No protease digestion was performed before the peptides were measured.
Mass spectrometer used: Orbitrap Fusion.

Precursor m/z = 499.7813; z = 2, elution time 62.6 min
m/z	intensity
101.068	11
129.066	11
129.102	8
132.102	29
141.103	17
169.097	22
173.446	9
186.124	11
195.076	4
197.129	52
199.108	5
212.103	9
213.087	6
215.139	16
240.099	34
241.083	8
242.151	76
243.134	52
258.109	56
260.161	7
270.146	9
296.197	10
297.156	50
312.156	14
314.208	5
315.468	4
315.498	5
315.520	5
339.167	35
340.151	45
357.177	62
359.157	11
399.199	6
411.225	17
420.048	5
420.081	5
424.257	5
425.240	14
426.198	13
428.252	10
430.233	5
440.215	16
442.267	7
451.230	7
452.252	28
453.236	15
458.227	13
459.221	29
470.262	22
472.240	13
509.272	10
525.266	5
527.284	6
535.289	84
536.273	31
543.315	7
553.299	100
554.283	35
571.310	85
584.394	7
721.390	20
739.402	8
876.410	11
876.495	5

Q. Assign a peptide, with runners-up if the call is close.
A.
* QEVLTPAQI, high

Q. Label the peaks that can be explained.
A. 132.102 is y1 | 141.103 is internal-PA-CO | 169.097 is internal-PA | 197.129 is internal-LT-H2O | 199.108 is internal-TP | 215.139 is internal-LT | 240.099 is b2-H2O | 241.083 is b2-NH3 | 242.151 is y2-H2O | 243.134 is y2-NH3 | 258.109 is b2 | 260.161 is y2 | 270.146 is internal-TPA | 296.197 is internal-VLT-H2O | 297.156 is internal-PAQ | 314.208 is internal-VLT | 339.167 is b3-H2O | 340.151 is b3-NH3 | 357.177 is b3 | 411.225 is y4-NH3 | 428.252 is y4 | 442.267 is a4 | 452.252 is b4-H2O | 453.236 is b4-NH3 | 470.262 is b4 | 543.315 is a5 | 553.299 is b5-H2O | 554.283 is b5-NH3 | 571.310 is b5 | 721.390 is b7-H2O | 739.402 is b7

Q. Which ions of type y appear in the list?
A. y1, y2 and y4.